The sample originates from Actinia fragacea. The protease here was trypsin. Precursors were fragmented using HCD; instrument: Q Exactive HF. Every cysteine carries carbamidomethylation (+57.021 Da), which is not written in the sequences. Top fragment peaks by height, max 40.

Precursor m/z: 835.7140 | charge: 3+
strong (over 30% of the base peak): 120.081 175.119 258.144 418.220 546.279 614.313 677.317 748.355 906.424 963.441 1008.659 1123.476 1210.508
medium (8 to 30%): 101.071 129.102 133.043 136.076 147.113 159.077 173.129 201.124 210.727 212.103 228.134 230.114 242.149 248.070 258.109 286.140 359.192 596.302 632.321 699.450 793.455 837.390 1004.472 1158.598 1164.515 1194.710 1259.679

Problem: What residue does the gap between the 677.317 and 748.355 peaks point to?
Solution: They sit 71.038 apart, and that matches alanine (A) (residue mass 71.037).

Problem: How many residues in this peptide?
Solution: Residues: 24.

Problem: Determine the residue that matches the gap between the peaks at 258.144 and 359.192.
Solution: A gap of 101.048 fits threonine (T), residue mass 101.048.

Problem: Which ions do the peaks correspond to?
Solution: 101.07: Q immonium, 120.08: F immonium, 133.04: C(cam) immonium, 159.08: b_2, 173.13: internal-VT-CO, 175.12: y_1, 201.12: internal-VT, 212.10: internal-ASA-H2O, 230.11: internal-ASA, 248.07: internal-SC, 258.14: b_3, 359.19: b_4, 418.22: y_3, 546.28: y_4, 614.31: b_7-H2O, 632.32: b_7, 677.32: y_5, 748.36: y_6, 906.42: y_8, 963.44: y_9, 1123.48: y_10, 1164.52: b_12-H2O, 1210.51: y_11

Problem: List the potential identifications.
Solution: TGVTSSVFSNDSLSCGASAMQGWR - 0.99

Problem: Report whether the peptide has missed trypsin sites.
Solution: No site was missed.

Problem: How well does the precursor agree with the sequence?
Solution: The mass error is +5.6 ppm, as the calculated m/z is 835.7093.